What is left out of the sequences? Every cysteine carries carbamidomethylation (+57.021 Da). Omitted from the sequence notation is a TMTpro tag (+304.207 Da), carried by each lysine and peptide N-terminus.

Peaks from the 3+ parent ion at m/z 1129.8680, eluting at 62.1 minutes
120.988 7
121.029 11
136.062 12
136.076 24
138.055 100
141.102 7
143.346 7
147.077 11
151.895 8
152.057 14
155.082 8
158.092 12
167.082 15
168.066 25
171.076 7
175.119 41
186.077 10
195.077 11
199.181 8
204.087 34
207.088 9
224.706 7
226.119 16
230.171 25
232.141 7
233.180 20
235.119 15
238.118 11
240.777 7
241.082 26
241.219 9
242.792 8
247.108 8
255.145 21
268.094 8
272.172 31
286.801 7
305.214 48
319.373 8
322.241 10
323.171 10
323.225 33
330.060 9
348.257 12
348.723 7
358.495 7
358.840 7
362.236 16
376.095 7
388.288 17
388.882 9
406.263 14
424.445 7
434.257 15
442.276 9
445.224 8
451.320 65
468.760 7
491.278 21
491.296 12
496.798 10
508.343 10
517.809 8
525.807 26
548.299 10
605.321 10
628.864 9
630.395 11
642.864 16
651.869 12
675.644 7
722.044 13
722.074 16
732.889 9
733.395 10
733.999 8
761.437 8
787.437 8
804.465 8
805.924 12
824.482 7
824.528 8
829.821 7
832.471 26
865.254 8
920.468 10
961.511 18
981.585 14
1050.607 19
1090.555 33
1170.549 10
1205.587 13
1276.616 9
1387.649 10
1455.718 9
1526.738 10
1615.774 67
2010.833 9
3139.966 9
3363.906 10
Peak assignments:
- 175.119: y1
- 630.395: y5
- 761.437: y6
- 832.471: y7
- 961.511: y8
- 1090.555: y9
- 1205.587: y10
- 1276.616: y11
- 1615.774: y14
- 434.257: b1
- 981.585: b3
- 491.296: b3++
- 158.092: y1-NH3
- 1387.649: y12-NH3
- 1050.607: b4-H3PO4
- 525.807: b4-H3PO4++
- 642.864: b6-H3PO4++
- 406.263: a1
- 305.214: intact tag
Best hit: EKDS(ph)PHM(ox)QDPNQADEEAMTQIIR (confidence 0.99)
Chemical formula: C125[13C]14H226N35[15N]4O52PS2
Theoretical neutral mass: 3386.5769 Da
Error: +1.5 ppm
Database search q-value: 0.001
Protein: Nuclear transcription factor Y subunit alpha (Nfya, P23708)
Residues: 322-344
Order not fixed by the main ion series: K2-D3, S4-D9, P10-Q12, T19-I22

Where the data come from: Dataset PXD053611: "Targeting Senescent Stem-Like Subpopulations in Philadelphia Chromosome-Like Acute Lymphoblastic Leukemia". Species: Mus musculus. The sample: run type: fraction series; material: leukemia cells from xenograft; health: CRLF2-rearranged Ph-like B-cell acute lymphoblastic leukemia; treatment: ruxolitinib in vivo; extract: TiO2 phosphopeptide enrichment; mixed channels: ruxolitinib 0, 3, 7, 28, 56 days in two xenograft models; fraction: 2. Cleavage enzyme: trypsin. Acquired on Q Exactive HF with HCD.